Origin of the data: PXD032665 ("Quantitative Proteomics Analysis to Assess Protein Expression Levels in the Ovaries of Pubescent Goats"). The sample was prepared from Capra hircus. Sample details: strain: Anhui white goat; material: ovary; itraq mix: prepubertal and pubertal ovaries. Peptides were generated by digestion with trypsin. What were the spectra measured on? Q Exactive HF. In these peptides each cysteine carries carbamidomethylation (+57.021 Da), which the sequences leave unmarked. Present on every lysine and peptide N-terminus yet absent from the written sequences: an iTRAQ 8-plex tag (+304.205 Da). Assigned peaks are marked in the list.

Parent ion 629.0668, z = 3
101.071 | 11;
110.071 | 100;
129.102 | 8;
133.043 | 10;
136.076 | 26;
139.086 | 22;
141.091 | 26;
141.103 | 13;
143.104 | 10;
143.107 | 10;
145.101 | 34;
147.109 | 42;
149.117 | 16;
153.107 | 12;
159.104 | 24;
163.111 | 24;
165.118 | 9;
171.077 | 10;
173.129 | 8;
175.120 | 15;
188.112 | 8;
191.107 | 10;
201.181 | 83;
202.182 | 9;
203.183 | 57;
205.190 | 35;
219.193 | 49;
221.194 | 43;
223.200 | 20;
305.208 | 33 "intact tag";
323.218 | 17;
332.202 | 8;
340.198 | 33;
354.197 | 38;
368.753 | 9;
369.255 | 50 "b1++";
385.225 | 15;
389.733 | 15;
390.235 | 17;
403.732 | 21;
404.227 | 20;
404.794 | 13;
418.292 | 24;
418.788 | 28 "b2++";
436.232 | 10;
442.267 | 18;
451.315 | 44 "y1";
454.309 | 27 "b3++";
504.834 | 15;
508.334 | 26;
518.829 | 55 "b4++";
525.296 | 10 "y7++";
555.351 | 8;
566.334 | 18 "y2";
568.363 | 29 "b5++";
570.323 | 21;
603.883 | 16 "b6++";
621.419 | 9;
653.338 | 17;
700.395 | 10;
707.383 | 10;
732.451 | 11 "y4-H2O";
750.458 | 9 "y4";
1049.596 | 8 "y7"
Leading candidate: KVAEVALDK
Posterior probability: 0.99
Molecular formula: C64[13C]21H149N20[15N]3O23
Theoretical neutral mass: 1884.1812 Da
Error: -1.4 ppm
Explained intensity: 23%
Bond coverage: 8 of 8
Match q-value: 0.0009
Observed mass: 1884.179 Da
Order not fixed by the main ion series: none